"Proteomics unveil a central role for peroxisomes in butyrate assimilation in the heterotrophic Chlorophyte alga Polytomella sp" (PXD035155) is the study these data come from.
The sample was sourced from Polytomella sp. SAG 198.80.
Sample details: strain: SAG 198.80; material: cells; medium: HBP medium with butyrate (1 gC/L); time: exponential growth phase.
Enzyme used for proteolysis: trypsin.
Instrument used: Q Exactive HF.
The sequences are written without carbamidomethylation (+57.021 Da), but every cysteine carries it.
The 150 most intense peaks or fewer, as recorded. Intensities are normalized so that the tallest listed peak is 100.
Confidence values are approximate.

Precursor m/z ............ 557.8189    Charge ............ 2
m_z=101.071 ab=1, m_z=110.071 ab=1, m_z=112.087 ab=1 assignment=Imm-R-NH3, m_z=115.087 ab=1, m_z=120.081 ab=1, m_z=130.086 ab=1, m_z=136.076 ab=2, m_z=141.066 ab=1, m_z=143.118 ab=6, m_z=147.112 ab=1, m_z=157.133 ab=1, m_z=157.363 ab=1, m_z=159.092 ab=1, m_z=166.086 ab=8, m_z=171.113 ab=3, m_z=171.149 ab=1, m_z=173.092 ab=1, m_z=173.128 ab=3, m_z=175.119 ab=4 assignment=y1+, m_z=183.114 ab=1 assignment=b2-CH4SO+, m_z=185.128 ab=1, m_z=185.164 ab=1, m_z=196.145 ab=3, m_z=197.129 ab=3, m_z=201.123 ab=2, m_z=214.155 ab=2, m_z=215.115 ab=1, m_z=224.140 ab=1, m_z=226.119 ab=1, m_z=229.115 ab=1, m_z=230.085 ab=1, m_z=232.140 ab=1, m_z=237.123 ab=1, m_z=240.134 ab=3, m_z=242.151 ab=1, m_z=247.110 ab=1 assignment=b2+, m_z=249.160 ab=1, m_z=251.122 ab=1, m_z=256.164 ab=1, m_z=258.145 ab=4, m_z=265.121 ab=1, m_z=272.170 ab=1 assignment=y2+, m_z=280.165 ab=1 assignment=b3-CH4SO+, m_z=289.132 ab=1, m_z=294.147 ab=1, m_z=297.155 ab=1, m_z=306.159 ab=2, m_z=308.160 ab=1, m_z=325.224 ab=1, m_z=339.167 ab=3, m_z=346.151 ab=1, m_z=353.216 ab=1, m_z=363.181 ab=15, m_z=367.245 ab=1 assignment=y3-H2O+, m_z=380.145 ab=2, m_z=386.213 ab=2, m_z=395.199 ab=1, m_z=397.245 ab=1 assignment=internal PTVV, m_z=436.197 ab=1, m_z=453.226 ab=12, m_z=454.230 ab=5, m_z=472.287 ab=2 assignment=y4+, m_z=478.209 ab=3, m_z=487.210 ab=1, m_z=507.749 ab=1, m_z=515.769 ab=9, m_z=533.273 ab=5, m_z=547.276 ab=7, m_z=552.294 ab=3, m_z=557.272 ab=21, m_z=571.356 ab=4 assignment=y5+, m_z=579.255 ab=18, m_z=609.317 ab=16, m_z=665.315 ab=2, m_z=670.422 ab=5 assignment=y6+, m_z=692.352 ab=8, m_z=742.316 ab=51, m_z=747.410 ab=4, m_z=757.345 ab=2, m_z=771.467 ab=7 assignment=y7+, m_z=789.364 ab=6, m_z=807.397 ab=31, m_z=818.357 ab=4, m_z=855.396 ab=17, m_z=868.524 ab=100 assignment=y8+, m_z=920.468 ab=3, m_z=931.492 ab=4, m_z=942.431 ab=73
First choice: VM(+15.99)PTVVSIPR 99%
Modified residues: oxidation on M2
Elemental formula: C49H87N13O14S
Calculated mass: 1113.6216 Da
Error: +1.5 ppm
Matched intensity: 25%
Cleavages seen: 7 of 9
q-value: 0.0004
Protein: Uncharacterized protein (PPAR00522_LOCUS3193, A0A7S0UQX3)
Location: 46-55